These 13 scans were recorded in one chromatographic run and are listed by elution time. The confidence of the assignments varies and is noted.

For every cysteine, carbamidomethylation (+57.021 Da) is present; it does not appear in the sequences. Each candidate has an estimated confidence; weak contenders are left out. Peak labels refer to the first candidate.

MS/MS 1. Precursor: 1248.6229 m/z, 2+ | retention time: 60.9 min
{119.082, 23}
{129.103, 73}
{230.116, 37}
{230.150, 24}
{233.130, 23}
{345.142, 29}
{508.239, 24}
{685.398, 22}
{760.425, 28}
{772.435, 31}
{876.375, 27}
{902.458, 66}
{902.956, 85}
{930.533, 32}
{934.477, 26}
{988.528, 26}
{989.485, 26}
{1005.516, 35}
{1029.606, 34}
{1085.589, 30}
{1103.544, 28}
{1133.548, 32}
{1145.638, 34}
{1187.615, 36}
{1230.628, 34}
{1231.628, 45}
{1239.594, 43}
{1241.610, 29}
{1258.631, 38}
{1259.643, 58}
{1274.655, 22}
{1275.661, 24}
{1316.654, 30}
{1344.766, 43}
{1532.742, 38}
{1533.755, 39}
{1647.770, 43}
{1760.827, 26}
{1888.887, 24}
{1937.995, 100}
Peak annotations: 129.103 [y1-H2O], 230.150 [b2], 508.239 [b4], 934.477 [y8], 1133.548 [y19 2+], 1187.615 [y10], 1239.594 [parent-NH3 2+], 1274.655 [y11], 1275.661 [y11 13C], 1532.742 [y13], 1533.755 [y13 13C], 1647.770 [y14], 1760.827 [y15], 1888.887 [y16]
Top candidate: TKYDVQIDEESPRPGQQTFEK via the M+1 peak
P(correct): 90%
Modifications: none | Calculated mass: 2494.1976 Da | Explained intensity: 32% | Species: Candida albicans

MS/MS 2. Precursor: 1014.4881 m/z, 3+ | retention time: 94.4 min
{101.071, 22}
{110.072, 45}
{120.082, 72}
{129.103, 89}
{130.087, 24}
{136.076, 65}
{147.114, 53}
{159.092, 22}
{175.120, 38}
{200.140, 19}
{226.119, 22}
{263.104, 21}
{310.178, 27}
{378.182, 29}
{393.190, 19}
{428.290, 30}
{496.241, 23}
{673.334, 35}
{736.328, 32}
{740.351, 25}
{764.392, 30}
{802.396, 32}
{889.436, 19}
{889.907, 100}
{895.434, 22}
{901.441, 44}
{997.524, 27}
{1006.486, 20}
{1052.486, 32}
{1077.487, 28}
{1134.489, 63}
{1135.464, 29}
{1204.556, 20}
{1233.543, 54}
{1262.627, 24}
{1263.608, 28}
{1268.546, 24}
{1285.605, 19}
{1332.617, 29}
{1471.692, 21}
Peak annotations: 110.072 [immonium H], 120.082 [immonium F], 129.103 [y1-H2O], 130.087 [y1-NH3], 136.076 [immonium Y], 147.114 [y1], 310.178 [y2], 496.241 [y4], 889.436 [b9], 889.907 [y15 2+], 1052.486 [b10], 1204.556 [y10], 1262.627 [b12]
Top candidate: TGTTIGDKDYPIPPNHEMIFTTDDAYK via the M+1 peak
P(correct): 90%
Modifications: none | Calculated mass: 3039.4172 Da | Explained intensity: 43% | Species: Candida albicans

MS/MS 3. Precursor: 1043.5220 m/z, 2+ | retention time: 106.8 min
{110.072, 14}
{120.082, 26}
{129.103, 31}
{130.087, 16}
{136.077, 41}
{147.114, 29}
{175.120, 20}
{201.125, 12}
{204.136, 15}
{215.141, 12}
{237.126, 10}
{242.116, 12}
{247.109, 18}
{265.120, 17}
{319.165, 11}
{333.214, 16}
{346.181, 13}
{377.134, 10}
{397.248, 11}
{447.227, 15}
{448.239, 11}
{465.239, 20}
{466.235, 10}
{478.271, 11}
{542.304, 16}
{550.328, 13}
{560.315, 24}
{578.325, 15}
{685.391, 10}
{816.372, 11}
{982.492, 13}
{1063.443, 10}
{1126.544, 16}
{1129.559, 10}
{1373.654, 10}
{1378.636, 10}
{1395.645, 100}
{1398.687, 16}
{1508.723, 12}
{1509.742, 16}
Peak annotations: 129.103 [y1-H2O], 130.087 [y1-NH3], 136.077 [immonium Y], 147.114 [y1], 201.125 [internal TV], 215.141 [internal TL], 237.126 [a2], 247.109 [b2-H2O], 265.120 [b2], 333.214 [y3], 346.181 [b3-H2O], 447.227 [b4-H2O], 448.239 [y4], 465.239 [b4], 550.328 [a5], 560.315 [b5-H2O], 578.325 [b5], 1126.544 [y11], 1378.636 [y14-NH3], 1395.645 [y14], 1508.723 [y15]
Top candidate: YTVTLIPGDGAGQEITDSVK with a sodium ion in place of a proton (+21.982 Da) (unlocalised)
P(correct): 40%

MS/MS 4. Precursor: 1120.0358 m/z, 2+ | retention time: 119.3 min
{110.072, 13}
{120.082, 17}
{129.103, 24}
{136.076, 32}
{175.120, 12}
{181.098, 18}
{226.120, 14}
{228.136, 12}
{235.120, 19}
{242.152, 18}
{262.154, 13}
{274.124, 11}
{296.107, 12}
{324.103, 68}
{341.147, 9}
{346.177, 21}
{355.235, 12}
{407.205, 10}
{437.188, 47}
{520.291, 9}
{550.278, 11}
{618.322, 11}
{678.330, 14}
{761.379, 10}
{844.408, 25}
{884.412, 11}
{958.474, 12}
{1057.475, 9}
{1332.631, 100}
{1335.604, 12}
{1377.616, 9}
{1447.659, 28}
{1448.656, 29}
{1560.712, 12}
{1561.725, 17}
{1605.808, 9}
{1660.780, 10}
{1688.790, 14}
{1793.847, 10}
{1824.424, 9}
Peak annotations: 136.076 [immonium Y], 175.120 [y1], 228.136 [internal NL], 242.152 [internal LQ], 262.154 [y2], 274.124 [internal CI], 296.107 [a2], 324.103 [b2], 341.147 [internal NPE], 355.235 [internal ILQ], 437.188 [b3], 550.278 [b4], 618.322 [y5], 678.330 [b5], 844.408 [y7], 958.474 [y8], 1332.631 [y11], 1377.616 [b11-NH3], 1447.659 [y12], 1448.656 [y12 13C], 1560.712 [y13], 1561.725 [y13 13C], 1688.790 [y14]
Top candidate: YCILQIDPNYNPENLESR via the M+1 peak
P(correct): 99%
Modifications: only the fixed ones | Calculated mass: 2237.0423 Da | Explained intensity: 70% | Species: Candida albicans

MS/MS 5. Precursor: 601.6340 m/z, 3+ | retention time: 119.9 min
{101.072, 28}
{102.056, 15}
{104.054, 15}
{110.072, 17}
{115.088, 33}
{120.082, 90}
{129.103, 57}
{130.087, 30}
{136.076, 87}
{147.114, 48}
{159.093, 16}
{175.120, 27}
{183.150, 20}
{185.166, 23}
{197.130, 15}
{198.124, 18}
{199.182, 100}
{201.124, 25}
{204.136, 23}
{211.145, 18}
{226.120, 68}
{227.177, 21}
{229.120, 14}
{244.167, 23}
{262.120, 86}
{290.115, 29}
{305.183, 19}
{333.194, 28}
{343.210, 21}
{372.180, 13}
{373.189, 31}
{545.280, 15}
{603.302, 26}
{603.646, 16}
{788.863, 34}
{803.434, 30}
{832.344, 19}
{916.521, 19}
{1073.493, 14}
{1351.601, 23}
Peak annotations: 101.072 [immonium Q], 102.056 [immonium E], 104.054 [immonium M], 120.082 [immonium F], 129.103 [y1-H2O], 130.087 [y1-NH3], 147.114 [y1], 199.182 [a2], 204.136 [y2], 227.177 [b2], 305.183 [y3], 373.189 [internal PQF], 788.863 [y14 2+], 832.344 [y8], 1073.493 [y10], 1351.601 [y12]
Top candidate: IIPQFMLQGGDFETGK plus a sodium ion in place of a proton (+21.982 Da), site not determined
P(correct): 40%

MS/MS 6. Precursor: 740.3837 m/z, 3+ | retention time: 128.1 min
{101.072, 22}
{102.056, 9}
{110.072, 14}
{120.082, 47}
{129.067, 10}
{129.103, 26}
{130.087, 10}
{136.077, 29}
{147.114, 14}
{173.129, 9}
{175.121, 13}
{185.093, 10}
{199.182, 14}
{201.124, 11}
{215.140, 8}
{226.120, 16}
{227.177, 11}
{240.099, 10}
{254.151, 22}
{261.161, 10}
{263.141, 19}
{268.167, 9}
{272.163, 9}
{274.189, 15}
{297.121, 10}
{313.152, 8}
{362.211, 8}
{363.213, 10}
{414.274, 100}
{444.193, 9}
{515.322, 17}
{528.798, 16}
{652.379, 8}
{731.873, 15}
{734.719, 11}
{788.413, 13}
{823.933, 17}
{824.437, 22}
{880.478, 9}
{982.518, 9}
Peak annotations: 101.072 [immonium Q], 102.056 [immonium E], 110.072 [immonium H], 120.082 [immonium F], 129.103 [y1-H2O], 130.087 [y1-NH3], 136.077 [immonium Y], 147.114 [y1], 185.093 [b2-H2O], 201.124 [y4-NH3 2+], 254.151 [internal LTG-H2O], 272.163 [internal LTG], 313.152 [b3-H2O], 652.379 [y6]
Top candidate: TTQIPQFVLYDEMPHLTGK via the M+1 peak
P(correct): 60%
Alternative assignments: IIAACDYTLLSKNFTHHSK (5%)
The fragments do not clearly separate these candidates.

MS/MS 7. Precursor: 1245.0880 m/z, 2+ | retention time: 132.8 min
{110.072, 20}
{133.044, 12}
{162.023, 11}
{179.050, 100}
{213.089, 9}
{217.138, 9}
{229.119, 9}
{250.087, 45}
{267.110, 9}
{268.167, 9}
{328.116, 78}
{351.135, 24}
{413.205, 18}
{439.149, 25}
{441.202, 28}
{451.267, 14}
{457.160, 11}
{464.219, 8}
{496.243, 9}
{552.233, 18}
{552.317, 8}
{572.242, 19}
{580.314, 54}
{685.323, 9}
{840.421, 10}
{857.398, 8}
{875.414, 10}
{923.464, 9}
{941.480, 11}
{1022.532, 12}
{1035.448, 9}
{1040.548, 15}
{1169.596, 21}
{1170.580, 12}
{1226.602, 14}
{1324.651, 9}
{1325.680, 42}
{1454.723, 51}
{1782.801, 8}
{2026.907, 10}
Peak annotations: 110.072 [immonium H], 133.044 [immonium C(cam)], 179.050 [y1], 213.089 [internal PD], 229.119 [internal VE], 250.087 [y2], 267.110 [internal HE], 328.116 [internal PDD], 351.135 [y3], 441.202 [internal VEPD], 451.267 [b4], 457.160 [internal EPDD], 464.219 [y4], 552.317 [a5], 572.242 [internal PDDLM], 580.314 [b5], 685.323 [internal PDDLML], 840.421 [b7], 923.464 [b8-H2O], 941.480 [b8], 1022.532 [b9-H2O], 1035.448 [y9], 1040.548 [b9], 1169.596 [b10], 1226.602 [b11], 1325.680 [b12], 1454.723 [b13]
Top candidate: LSLHEPYTVEGVEPDDLMLTAC
P(correct): 99%
Modifications: only the fixed ones | Calculated mass: 2488.1502 Da | Explained intensity: 81%

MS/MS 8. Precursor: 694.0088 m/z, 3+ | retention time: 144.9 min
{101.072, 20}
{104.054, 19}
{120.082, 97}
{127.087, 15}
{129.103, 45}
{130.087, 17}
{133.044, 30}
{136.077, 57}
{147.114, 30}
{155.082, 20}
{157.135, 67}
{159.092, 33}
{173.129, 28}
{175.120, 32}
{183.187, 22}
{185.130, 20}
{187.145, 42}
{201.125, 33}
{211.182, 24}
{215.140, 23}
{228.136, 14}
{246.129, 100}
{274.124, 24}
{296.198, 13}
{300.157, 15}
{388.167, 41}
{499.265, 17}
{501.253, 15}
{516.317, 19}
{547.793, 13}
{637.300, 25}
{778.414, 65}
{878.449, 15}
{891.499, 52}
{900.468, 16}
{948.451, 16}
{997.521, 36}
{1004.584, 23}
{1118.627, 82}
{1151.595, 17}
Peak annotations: 120.082 [immonium F], 129.103 [y1-H2O], 130.087 [y1-NH3], 133.044 [immonium C(cam)], 136.077 [immonium Y], 147.114 [y1], 157.135 [a2], 185.130 [b2], 201.125 [y2-NH3], 300.157 [b3], 637.300 [y6], 948.451 [y16 2+]
Top candidate: AIDLNKEVYDFLSTACAK, carrying a sodium ion in place of a proton (+21.982 Da) at an undetermined site
P(correct): 40%

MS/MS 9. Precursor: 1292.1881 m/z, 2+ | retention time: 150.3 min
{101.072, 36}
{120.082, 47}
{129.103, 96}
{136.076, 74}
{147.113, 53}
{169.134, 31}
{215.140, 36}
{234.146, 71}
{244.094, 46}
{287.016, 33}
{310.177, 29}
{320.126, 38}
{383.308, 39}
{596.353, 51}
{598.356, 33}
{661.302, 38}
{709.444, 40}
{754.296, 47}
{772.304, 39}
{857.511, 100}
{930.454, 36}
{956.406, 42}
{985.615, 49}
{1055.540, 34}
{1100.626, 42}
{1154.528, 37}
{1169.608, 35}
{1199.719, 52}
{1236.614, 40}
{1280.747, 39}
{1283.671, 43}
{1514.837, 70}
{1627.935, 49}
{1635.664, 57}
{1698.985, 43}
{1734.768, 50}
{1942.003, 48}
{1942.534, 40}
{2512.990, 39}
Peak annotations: 101.072 [immonium Q], 120.082 [immonium F], 129.103 [y1-H2O], 147.113 [y1], 234.146 [y2], 320.126 [internal FGD], 754.296 [b7-H2O], 772.304 [b7], 857.511 [y8], 956.406 [b9], 985.615 [y9], 1100.626 [y10], 1199.719 [y11], 1283.671 [parent-NH3 2+], 1514.837 [y14], 1627.935 [y15], 1698.985 [y16]
Top candidate: MSSFGDFIALSN(+0.98)IVDKPTAQIISK
P(correct): 85%
Alternative assignments: MSSFGDFIALSNIVDKPTAQIISK via the M+1 peak (5%)
A deamidated peptide is hard to tell from a heavier isotope of the unmodified one.
Modifications: deamidation on N12 | Calculated mass: 2582.3302 Da | Explained intensity: 50% | Species: Candida albicans

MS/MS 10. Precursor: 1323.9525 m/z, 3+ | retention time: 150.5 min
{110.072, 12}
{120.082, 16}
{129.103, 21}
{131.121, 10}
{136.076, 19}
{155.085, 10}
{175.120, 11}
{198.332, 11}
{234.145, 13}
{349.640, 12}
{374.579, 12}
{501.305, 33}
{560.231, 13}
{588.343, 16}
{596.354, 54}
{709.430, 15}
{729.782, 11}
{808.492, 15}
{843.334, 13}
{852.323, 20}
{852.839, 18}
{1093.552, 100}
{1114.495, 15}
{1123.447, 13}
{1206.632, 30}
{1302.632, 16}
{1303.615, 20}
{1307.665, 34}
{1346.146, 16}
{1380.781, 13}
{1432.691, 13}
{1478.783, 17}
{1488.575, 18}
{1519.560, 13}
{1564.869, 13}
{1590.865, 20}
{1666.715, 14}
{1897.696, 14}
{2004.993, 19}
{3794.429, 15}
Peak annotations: 110.072 [immonium H], 120.082 [immonium F], 129.103 [y1-H2O], 136.076 [immonium Y], 234.145 [y2], 501.305 [y5], 588.343 [y6], 843.334 [b17-H2O 2+], 852.323 [b17 2+], 1093.552 [y11], 1206.632 [y12], 1307.665 [y13], 1488.575 [b15], 1590.865 [y16]
Top candidate: HACPGPGACGGMYTANTMASASEVLGLTLPFSSSSPAVSK via the M+1 peak
P(correct): 50%
Alternative assignments: HACPGPGACGGMYTAN(+0.98)TMASASEVLGLTLPFSSSSPAVSK (10%)
A deamidated peptide is hard to tell from a heavier isotope of the unmodified one.

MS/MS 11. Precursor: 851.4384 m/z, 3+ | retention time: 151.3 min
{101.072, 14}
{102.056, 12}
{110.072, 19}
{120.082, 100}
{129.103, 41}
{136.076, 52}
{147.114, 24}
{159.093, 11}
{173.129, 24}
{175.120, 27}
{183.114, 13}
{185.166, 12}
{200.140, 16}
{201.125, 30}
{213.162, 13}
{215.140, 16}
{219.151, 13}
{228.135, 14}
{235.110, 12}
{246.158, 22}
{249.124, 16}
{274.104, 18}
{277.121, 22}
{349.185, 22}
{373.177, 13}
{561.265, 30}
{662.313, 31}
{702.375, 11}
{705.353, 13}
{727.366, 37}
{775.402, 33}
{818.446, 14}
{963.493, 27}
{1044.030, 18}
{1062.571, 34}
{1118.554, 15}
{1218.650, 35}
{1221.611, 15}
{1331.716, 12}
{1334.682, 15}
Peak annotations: 102.056 [immonium E], 120.082 [immonium F], 175.120 [y1], 249.124 [a2], 277.121 [b2], 349.185 [y3], 561.265 [y5], 662.313 [y6], 775.402 [y7], 1118.554 [y10], 1221.611 [b11], 1334.682 [b12]
Top candidate: FEFGLDGDKIVLVDEVLTPDSSR via the M+1 peak
P(correct): 90%
Modifications: none | Calculated mass: 2550.2853 Da | Explained intensity: 37%

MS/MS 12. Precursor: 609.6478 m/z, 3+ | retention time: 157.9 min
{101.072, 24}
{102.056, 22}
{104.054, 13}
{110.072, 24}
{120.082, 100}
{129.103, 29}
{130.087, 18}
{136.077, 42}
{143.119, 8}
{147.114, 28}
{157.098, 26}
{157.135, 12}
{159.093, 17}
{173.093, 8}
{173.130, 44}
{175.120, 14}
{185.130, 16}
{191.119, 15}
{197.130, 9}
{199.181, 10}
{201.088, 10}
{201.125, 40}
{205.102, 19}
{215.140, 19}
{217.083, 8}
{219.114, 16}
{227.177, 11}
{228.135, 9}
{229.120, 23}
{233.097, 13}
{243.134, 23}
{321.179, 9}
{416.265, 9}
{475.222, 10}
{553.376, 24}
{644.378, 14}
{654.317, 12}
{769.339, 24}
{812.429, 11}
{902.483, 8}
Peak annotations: 101.072 [immonium Q], 102.056 [immonium E], 104.054 [immonium M], 120.082 [immonium F], 129.103 [y1-H2O], 130.087 [y1-NH3], 147.114 [y1], 205.102 [a2], 233.097 [b2], 321.179 [y3], 475.222 [b4], 654.317 [y6], 769.339 [y7]
Top candidate: TMLELLNQLDGFESSK via the M+2 peak
P(correct): 90%
Modifications: none | Calculated mass: 1823.8975 Da | Explained intensity: 40% | Species: Candida albicans

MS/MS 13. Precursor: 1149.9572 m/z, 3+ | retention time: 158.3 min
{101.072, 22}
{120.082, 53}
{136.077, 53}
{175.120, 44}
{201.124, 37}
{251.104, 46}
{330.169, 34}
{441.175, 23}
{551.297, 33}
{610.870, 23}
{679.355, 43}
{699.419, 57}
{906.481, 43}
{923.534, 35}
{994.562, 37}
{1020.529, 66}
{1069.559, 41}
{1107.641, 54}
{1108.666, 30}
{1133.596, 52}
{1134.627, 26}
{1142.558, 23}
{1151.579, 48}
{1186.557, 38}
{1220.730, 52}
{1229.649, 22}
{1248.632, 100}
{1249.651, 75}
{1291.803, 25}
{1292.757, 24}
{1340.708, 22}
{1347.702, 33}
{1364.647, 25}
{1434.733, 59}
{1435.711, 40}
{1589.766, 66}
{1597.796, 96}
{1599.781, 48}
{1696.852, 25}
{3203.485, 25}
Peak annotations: 101.072 [immonium Q], 120.082 [immonium F], 136.077 [immonium Y], 175.120 [y1], 201.124 [internal TV], 251.104 [internal YS], 330.169 [b3], 551.297 [y4], 610.870 [b12 2+], 679.355 [y5], 906.481 [y7], 923.534 [b9], 994.562 [b10], 1020.529 [y8], 1107.641 [b11], 1133.596 [y9], 1220.730 [b12], 1248.632 [y10], 1347.702 [y11], 1434.733 [y12], 1597.796 [y13], 1696.852 [y14]
Top candidate: SEIVGRPLAALLANDGATVYSVDINNIQQFTR via the M+2 peak
P(correct): 85%
Alternative assignments: SEIVGRPLAALLAN(+0.98)DGATVYSVDINNIQQFTR via the M+1 peak (5%)
A deamidated peptide is hard to tell from a heavier isotope of the unmodified one.
Modifications: none | Calculated mass: 3444.8001 Da | Explained intensity: 61% | Species: Candida albicans

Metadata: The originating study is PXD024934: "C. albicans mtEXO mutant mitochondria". organism=Candida albicans. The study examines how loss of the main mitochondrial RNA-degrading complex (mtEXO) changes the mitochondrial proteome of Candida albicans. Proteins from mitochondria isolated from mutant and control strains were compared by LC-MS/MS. Sample conditions: material: isolated mitochondria; extract: FASP trypsin digest. Enzyme: trypsin. Fragmentation: HCD; instrument: LTQ Orbitrap Elite.